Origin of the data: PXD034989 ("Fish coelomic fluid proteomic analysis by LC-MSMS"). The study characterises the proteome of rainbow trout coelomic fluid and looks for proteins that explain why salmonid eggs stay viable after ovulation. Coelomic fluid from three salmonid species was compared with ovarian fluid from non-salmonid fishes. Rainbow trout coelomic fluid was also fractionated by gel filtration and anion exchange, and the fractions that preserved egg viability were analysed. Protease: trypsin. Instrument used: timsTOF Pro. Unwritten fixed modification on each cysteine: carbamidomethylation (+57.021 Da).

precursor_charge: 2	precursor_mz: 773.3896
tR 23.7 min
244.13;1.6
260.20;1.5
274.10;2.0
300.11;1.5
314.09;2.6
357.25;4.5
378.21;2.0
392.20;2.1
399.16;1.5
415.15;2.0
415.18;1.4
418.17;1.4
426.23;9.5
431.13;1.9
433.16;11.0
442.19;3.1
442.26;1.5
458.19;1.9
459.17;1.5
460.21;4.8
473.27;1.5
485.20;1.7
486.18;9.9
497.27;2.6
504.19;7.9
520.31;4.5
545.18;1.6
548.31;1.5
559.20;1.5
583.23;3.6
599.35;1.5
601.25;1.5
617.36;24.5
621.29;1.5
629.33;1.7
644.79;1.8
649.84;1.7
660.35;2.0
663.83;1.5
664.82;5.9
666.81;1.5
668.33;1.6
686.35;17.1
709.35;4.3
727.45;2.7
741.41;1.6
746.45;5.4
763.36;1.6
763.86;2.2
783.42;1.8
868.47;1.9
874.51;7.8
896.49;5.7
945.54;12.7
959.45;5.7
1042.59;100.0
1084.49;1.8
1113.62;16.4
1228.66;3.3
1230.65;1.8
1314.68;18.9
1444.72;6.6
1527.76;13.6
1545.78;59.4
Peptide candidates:
1. TESDAPAEKPYPLK [0.99]
Mods: none
Cleavages seen: 10 of 13
Neutral mass: 1544.765 Da
Fragment ions: {"260.20": "y2", "357.25": "y3", "520.31": "y4", "617.36": "y5", "874.51": "y7", "945.54": "y8", "473.27": "y8++", "1042.59": "y9", "1113.62": "y10", "1228.66": "y11", "1444.72": "y13", "433.16": "b4", "504.19": "b5", "601.25": "b6", "548.31": "y10-H2O++", "649.84": "y12-NH3++", "300.11": "b3-H2O", "415.15": "b4-H2O", "486.18": "b5-H2O", "583.23": "b6-H2O", "1545.78": "precursor", "274.10": "int(SDA)", "426.23": "int(PAEK)", "686.35": "int(PAEKPY)"}